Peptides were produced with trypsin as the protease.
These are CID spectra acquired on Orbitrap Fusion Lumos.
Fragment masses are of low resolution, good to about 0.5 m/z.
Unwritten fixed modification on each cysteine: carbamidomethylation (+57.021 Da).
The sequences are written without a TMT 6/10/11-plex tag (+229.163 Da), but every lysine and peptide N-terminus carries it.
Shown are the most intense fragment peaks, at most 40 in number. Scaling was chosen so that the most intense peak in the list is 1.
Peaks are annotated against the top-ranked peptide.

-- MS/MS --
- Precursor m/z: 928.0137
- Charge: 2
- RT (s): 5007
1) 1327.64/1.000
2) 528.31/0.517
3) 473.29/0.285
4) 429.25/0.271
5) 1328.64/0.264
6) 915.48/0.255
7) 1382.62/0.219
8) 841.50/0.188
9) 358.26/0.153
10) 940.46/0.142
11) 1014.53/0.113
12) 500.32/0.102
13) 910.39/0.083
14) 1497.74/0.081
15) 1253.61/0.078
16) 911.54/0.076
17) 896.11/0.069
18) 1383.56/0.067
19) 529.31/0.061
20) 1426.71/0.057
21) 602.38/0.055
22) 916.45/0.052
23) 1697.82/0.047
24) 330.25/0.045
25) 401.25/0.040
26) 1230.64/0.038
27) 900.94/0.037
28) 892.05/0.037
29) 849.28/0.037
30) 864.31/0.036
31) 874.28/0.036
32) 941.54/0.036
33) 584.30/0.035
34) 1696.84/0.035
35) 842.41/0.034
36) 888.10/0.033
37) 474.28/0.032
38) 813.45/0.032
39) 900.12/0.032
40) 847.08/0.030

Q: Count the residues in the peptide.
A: It has 13 residues.

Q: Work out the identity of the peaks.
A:
473.29	y2
602.38	y3
915.48	y6
1014.53	y7
1230.64	y9
1327.64	y10
1426.71	y11
1497.74	y12
429.25	b2
528.31	b3
841.50	b6
940.46	b7
1253.61	b10
1382.62	b11
584.30	y3-H2O
330.25	a1
401.25	a2
500.32	a3
813.45	a6
358.26	b1 or y1-H2O
474.28	y2 iso1
529.31	b3 iso1
842.41	b6 iso1
916.45	y6 iso1
941.54	b7 iso1
1328.64	y10 iso1
1383.56	b11 iso1

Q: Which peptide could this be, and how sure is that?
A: QAVPSEVPSEEPK
Match confidence: 0.99